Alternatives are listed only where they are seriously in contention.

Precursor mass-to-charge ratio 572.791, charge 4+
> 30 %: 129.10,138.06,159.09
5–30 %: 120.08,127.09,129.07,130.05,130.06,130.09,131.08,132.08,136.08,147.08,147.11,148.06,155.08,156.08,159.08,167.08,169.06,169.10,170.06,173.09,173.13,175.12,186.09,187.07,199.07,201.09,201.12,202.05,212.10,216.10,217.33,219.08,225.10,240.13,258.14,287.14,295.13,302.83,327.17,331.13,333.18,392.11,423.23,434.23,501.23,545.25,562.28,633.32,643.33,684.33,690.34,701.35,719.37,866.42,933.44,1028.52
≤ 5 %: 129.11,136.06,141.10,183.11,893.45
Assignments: 129.10 = y1-H2O, 129.11 = R immonium, 130.09 = y1-NH3, 131.08 = a2, 147.11 = y1, 159.08 = b2, 159.09 = W immonium, 258.14 = y2-H2O, 287.14 = b3, 333.18 = y3, 434.23 = y4, 501.23 = b5, 545.25 = y5-NH3, 562.28 = y5, 633.32 = y6, 690.34 = y7, 933.44 = y9
Proposed peptide: TGQVDTRKQVNQGWGAQTGEK
Chance of being right: 0.99
Chemical formula: C95H154N32O34 | Calculated mass: 2287.1305 Da | Matched intensity: 40% | Neutral mass: 2287.135 Da | Order not fixed by the main ion series: T1-G2, V4-D5, T6-Q12, G13-W14, G19-E20

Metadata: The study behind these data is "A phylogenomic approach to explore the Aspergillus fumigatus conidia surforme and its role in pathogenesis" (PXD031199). The sample: material: conidial surface peptides (trypsin shaving); medium: potato dextrose agar. Protease used: trypsin. Acquired on Q Exactive HF.